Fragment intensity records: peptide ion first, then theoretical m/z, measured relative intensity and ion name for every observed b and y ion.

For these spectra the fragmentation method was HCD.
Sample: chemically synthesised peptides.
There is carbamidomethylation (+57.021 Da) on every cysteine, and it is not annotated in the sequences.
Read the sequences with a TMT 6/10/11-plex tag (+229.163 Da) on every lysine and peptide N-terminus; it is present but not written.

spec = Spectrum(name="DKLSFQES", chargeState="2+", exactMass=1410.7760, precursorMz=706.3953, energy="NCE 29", moz=np.array([106.0499, 235.0925, 345.1971, 363.1510, 451.7892, 525.3234, 589.3527, 653.8740, 702.4550, 815.5391, 902.5712, 1049.6395, 1067.5934, 1177.6981]), ab=np.array([3, 2, 26, 4, 28, 29, 90, 100, 3, 4, 4, 4, 7, 2]), annotation=["y1", "y2", "b1", "y3", "b4++", "b5++", "b6++", "b7++", "b2", "b3", "b4", "b5", "y7", "b6"])

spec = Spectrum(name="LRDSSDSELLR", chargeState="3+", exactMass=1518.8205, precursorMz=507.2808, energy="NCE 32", moz=np.array([175.1190, 250.1813, 288.2030, 307.6948, 343.2543, 351.2108, 394.7268, 401.2871, 452.2403, 495.7563, 530.3297, 560.2776, 614.3823, 616.8196, 617.3617, 673.3617, 732.3887, 819.4207, 906.4527, 1021.4796, 1119.5480, 1232.6320]), ab=np.array([70, 5, 7, 25, 4, 2, 3, 26, 67, 9, 15, 100, 3, 76, 75, 30, 22, 14, 20, 9, 18, 9]), annotation=["y1", "b2++", "y2", "b3++", "b1", "b4++", "b5++", "y3", "b6++", "b7++", "y4", "b8++", "b3", "b9++", "y5", "b10++", "y6", "y7", "y8", "y9", "b8", "b9"])

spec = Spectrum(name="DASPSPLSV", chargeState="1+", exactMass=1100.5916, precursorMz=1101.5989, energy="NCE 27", moz=np.array([345.1971, 415.2551, 416.2343, 502.2871, 503.2663, 599.3399, 600.3190, 686.3719, 687.3511, 757.4091, 784.4039, 897.4879, 984.5200]), ab=np.array([21, 23, 25, 3, 100, 33, 4, 11, 92, 5, 2, 48, 34]), annotation=["b1", "y4", "b2", "y5", "b3", "y6", "b4", "y7", "b5", "y8", "b6", "b7", "b8"])

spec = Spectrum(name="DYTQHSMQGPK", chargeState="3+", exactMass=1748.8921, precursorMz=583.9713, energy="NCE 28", moz=np.array([329.7079, 345.1971, 376.2757, 437.7165, 473.3285, 481.2325, 507.2736, 530.3500, 546.7527, 610.7820, 639.2927, 658.4086, 737.3668, 789.4490, 874.4257, 876.4811]), ab=np.array([6, 17, 14, 54, 49, 100, 14, 80, 29, 83, 49, 46, 31, 29, 11, 23]), annotation=["y4++", "b1", "y1", "b5++", "y2", "b6++", "y7++", "y3", "b7++", "b8++", "b9++", "y4", "b4", "y5", "b5", "y6"])

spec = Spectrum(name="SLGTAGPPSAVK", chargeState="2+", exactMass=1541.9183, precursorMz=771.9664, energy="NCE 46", moz=np.array([317.2022, 376.2757, 430.2863, 475.3441, 487.3078, 546.3813, 588.3555, 633.4133, 659.3926, 716.4140, 730.4661, 813.4668, 827.5188, 884.5403, 955.5774, 997.5516]), ab=np.array([100, 69, 31, 27, 55, 18, 58, 13, 35, 56, 21, 4, 17, 10, 4, 5]), annotation=["b1", "y1", "b2", "y2", "b3", "y3", "b4", "y4", "b5", "b6", "y5", "b7", "y6", "y7", "y8", "b9"])

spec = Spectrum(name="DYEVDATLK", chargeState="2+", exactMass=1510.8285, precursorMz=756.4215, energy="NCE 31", moz=np.array([345.1971, 376.2757, 489.3598, 508.2605, 590.4075, 637.3031, 661.4446, 736.3715, 776.4716, 851.3984, 875.5400, 922.4355, 1004.5825, 1023.4832, 1136.5673, 1167.6459]), ab=np.array([40, 48, 19, 19, 22, 44, 100, 26, 39, 99, 33, 24, 17, 21, 17, 28]), annotation=["b1", "y1", "y2", "b2", "y3", "b3", "y4", "b4", "y5", "b5", "y6", "b6", "y7", "b7", "b8", "y8"])

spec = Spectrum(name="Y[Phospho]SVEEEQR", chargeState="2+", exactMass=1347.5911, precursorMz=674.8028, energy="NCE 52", moz=np.array([175.1190, 303.1775, 432.2201, 473.1999, 560.2319, 561.2627, 659.3003, 690.3053, 788.3429, 876.4058, 917.3855]), ab=np.array([100, 70, 13, 53, 57, 17, 27, 4, 24, 3, 5]), annotation=["y1", "y2", "y3", "b1", "b2", "y4", "b3", "y5", "b4", "y7", "b5"])

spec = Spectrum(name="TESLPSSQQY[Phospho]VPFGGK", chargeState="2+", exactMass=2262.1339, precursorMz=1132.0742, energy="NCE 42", moz=np.array([331.2179, 376.2757, 433.2972, 460.2605, 490.3187, 547.2925, 637.3871, 660.3766, 734.4398, 757.4293, 833.5082, 844.4614, 931.4934, 1059.5520, 1187.6106, 1332.6550, 1430.6403]), ab=np.array([24, 19, 17, 62, 39, 95, 14, 50, 100, 3, 9, 7, 4, 5, 6, 2, 1]), annotation=["b1", "y1", "y2", "b2", "y3", "b3", "y4", "b4", "y5", "b5", "y6", "b6", "b7", "b8", "b9", "y9", "b10"])

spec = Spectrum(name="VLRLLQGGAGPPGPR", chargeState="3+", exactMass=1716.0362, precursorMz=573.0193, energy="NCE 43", moz=np.array([175.1190, 213.6266, 262.1530, 272.1717, 299.7155, 329.1932, 329.2386, 356.2576, 412.7996, 426.2459, 442.3227, 476.8289, 505.3396, 523.2987, 533.8503, 569.3689, 580.3202, 597.8796, 646.4060, 651.3573, 694.9324, 708.3787, 723.4431, 765.4002, 824.5919, 893.4588, 1006.5428, 1066.6935, 1119.6270, 1137.7306, 1194.7520]), ab=np.array([53, 1, 7, 10, 22, 8, 44, 2, 5, 29, 29, 5, 9, 20, 49, 41, 20, 100, 8, 9, 6, 16, 4, 53, 3, 27, 23, 4, 15, 2, 16]), annotation=["y1", "y4++", "y5++", "y2", "b3++", "y3", "b1", "b4++", "b5++", "y4", "b2", "b6++", "b7++", "y5", "b8++", "b9++", "y6", "b10++", "b11++", "y7", "b12++", "y8", "b13++", "y9", "b5", "y10", "y11", "b8", "y12", "b9", "b10"])

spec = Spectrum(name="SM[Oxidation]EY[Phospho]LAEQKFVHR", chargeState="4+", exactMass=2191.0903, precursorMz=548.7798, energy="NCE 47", moz=np.array([156.5926, 175.1190, 312.1779, 317.2022, 411.2463, 458.2899, 464.2376, 522.3192, 558.3147, 586.8405, 593.2802, 622.3591, 678.9011, 836.3099, 949.3940]), ab=np.array([3, 90, 26, 57, 13, 11, 43, 18, 14, 19, 100, 29, 9, 17, 2]), annotation=["y2++", "y1", "y2", "b1", "y3", "y5++", "b2", "y6++", "y4", "y7++", "b3", "y8++", "y9++", "b4", "b5"])

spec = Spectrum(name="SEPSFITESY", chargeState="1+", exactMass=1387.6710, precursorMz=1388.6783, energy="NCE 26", moz=np.array([317.2022, 446.2448, 543.2976, 630.3297, 777.3980, 890.4821, 943.4407, 991.5298, 1072.4833, 1120.5724, 1207.6044]), ab=np.array([6, 60, 4, 16, 58, 100, 31, 41, 6, 93, 56]), annotation=["b1", "b2", "b3", "b4", "b5", "b6", "y8", "b7", "y9", "b8", "b9"])